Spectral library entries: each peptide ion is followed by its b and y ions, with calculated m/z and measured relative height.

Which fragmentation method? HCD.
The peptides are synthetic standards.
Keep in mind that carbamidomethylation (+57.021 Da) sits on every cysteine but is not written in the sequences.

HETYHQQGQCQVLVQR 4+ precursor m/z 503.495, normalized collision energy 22
```text
515.330, 100 "y4+"
699.286, 69 "b11++"
555.242, 57 "b9++"
402.246, 43 "y3+"
614.398, 32 "y5+"
635.257, 29 "b10++"
748.820, 28 "b12++"
423.840, 13 "b10+++"
466.527, 12 "b11+++"
303.178, 11 "y2+"
499.549, 10 "b12+++"
258.169, 9 "y4++"
370.497, 6 "b9+++"
491.212, 5 "b8++"
462.702, 3 "b7++"
742.457, 3 "y6+"
805.362, 3 "b13++"
175.119, 2 "y1+"
201.627, 2 "y3++"
267.109, 2 "b2+"
307.703, 2 "y5++"
451.747, 2 "y7++"
668.279, 1 "b5+"
```

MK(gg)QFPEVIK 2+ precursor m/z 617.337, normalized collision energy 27
```text
860.488, 100 "y7+"
732.429, 73 "y6+"
585.361, 62 "y5+"
374.186, 60 "b2+"
551.816, 59 "y8++"
147.113, 53 "y1+"
502.244, 37 "b3+"
974.476, 33 "b7+"
260.197, 27 "y2+"
1087.560, 26 "b8+"
649.313, 17 "b4+"
875.408, 16 "b6+"
```

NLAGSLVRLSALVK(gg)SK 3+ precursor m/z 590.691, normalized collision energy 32
```text
771.970, 100 "y14++"
736.451, 47 "y13++"
228.134, 15 "b2+"
476.283, 7 "y3+"
707.941, 6 "y12++"
234.145, 5 "y2+"
299.171, 5 "b3+"
664.425, 4 "y11++"
575.351, 3 "y4+"
607.883, 3 "y10++"
147.113, 2 "y1+"
688.435, 2 "y5+"
828.512, 2 "y15++"
558.348, 1 "y9++"
759.472, 1 "y6+"
846.504, 1 "y7+"
```

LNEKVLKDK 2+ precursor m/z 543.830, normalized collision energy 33
```text
487.287, 100 "y8++"
262.140, 79 "y2+"
859.525, 79 "y7+"
228.134, 70 "b2+"
730.482, 69 "y6+"
602.387, 68 "y5+"
147.113, 67 "y1+"
584.340, 58 "b5+"
503.319, 57 "y4+"
390.235, 42 "y3+"
973.568, 36 "y8+"
357.177, 24 "b3+"
697.424, 21 "b6+"
940.546, 18 "b8+"
485.272, 12 "b4+"
430.266, 10 "y7++"
825.519, 10 "b7+"
470.777, 9 "b8++"
```

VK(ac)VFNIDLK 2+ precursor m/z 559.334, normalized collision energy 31
```text
848.488, 100 "y7+"
270.181, 70 "b2+"
749.419, 51 "y6+"
260.197, 22 "y2+"
369.250, 15 "b3+"
509.800, 15 "y8++"
1018.593, 14 "y8+"
602.351, 12 "y5+"
375.224, 11 "y3+"
147.113, 9 "y1+"
488.308, 6 "y4+"
516.318, 2 "b4+"
630.361, 2 "b5+"
743.445, 2 "b6+"
858.472, 2 "b7+"
```

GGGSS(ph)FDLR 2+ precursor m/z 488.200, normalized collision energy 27
```text
288.203, 100 "y2+"
403.230, 47 "y3+"
550.298, 39 "y4+"
172.072, 35 "b3+"
115.050, 32 "b2+"
717.297, 27 "y5+"
175.119, 23 "y1+"
431.179, 19 "y7++"
459.689, 14 "y8++"
259.104, 11 "b4+"
402.668, 11 "y6++"
861.350, 11 "y7+"
804.329, 5 "y6+"
688.197, 3 "b7+"
```

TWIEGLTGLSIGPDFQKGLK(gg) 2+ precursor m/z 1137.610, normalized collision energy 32
```text
288.134, 100 "b2+"
1103.584, 95 "y9+"
1303.700, 53 "y11+"
1046.563, 39 "y8+"
559.356, 37 "y4+"
261.156, 33 "y1+"
1473.806, 33 "y13+"
1216.668, 29 "y10+"
834.483, 23 "y6+"
1574.854, 21 "y14+"
401.218, 20 "b3+"
431.261, 15 "y3+"
530.261, 12 "b4+"
1744.959, 12 "y16+"
858.436, 10 "b8+"
374.240, 9 "y2+"
587.282, 9 "b5+"
687.415, 9 "y5+"
700.366, 9 "b6+"
801.414, 9 "b7+"
```

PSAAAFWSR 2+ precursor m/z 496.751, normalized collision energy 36
```text
895.442, 100 "y8+"
808.410, 48 "y7+"
737.373, 38 "y6+"
666.336, 31 "y5+"
185.092, 22 "b2+"
595.299, 18 "y4+"
175.119, 15 "y1+"
256.129, 15 "b3+"
448.230, 14 "y3+"
262.151, 5 "y2+"
327.166, 5 "b4+"
398.203, 2 "b5+"
```

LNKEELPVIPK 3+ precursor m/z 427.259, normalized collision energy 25
```text
277.189, 100 "y5++"
553.371, 81 "y5+"
244.166, 63 "y2+"
614.314, 47 "b5+"
583.843, 19 "y10++"
357.250, 18 "y3+"
727.398, 18 "b6+"
456.318, 12 "y4+"
364.203, 10 "b6++"
307.661, 6 "b5++"
526.821, 6 "y9++"
923.520, 5 "b8+"
924.540, 5 "y8+"
147.113, 4 "y1+"
228.134, 4 "b2+"
485.272, 4 "b4+"
412.729, 3 "b7++"
333.731, 2 "y6++"
356.229, 2 "b3+"
666.455, 2 "y6+"
795.497, 2 "y7+"
```

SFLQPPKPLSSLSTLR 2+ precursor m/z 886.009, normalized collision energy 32
```text
648.388, 100 "y12++"
1295.768, 54 "y12+"
235.108, 36 "b2+"
973.568, 25 "y9+"
348.192, 21 "b3+"
1198.715, 17 "y11+"
175.119, 5 "y1+"
476.250, 4 "b4+"
551.335, 4 "y10++"
599.861, 4 "y11++"
763.431, 3 "y7+"
1101.663, 3 "y10+"
573.303, 2 "b5+"
768.959, 2 "y14++"
1423.827, 2 "y13+"
487.287, 1 "y9++"
676.399, 1 "y6+"
```

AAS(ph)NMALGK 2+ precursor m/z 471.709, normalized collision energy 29
```text
204.134, 100 "y2+"
388.255, 73 "y4+"
317.218, 64 "y3+"
143.081, 50 "b2+"
800.337, 47 "y7+"
519.296, 41 "y5+"
147.113, 39 "y1+"
633.339, 31 "y6+"
310.080, 7 "b3+"
555.163, 4 "b5+"
424.123, 3 "b4+"
436.191, 3 "y8++"
871.374, 3 "y8+"
```